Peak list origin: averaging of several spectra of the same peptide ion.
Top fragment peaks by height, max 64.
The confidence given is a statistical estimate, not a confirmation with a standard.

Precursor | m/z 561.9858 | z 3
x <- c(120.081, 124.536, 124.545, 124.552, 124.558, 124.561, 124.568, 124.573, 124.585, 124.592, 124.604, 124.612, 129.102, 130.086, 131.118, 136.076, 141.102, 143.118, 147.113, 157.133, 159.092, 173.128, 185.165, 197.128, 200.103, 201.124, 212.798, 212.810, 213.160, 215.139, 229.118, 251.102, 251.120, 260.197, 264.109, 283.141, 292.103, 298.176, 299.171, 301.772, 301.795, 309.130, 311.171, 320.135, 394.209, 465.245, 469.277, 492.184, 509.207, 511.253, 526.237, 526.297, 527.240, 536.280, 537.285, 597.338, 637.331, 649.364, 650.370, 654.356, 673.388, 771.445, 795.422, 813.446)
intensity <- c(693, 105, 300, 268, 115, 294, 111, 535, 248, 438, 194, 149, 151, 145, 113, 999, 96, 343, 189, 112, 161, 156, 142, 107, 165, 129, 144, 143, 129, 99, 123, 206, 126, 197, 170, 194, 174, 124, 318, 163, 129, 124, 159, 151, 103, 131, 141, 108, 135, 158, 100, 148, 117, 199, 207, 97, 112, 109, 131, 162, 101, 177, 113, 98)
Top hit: [Carbamidomethyl]-IQGIGAGFIPANLDLK (high, 99%)
Modifications: carbamidomethylation on the N-terminus
Elemental formula: C77H126N20O22
Calculated monoisotopic mass: 1682.9356 Da
Share of listed intensity explained: 26%
Species: Escherichia coli
Order not fixed by the main ion series: I1-Q2, G3-I4, F8-P10, A11-D14
What each peak is:
| m/z | ion |
|---|---|
| 120.08 | imm(F) |
| 143.12 | a1 |
| 299.17 | b2 |
| 260.20 | y2 |
| 283.14 | internal PAN |
| 147.11 | y1 |
| 654.36 | b7 |
| 511.25 | internal PANLD |
| 129.10 | y1-H2O |
| 526.30 | b5 |
| 130.09 | y1-NH3 |
| 469.28 | b4 |
| 637.33 | b7-NH3 |
| 673.39 | y6 |
| 597.34 | b6 |

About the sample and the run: Taxon: Escherichia coli. Ions fragmented via HCD.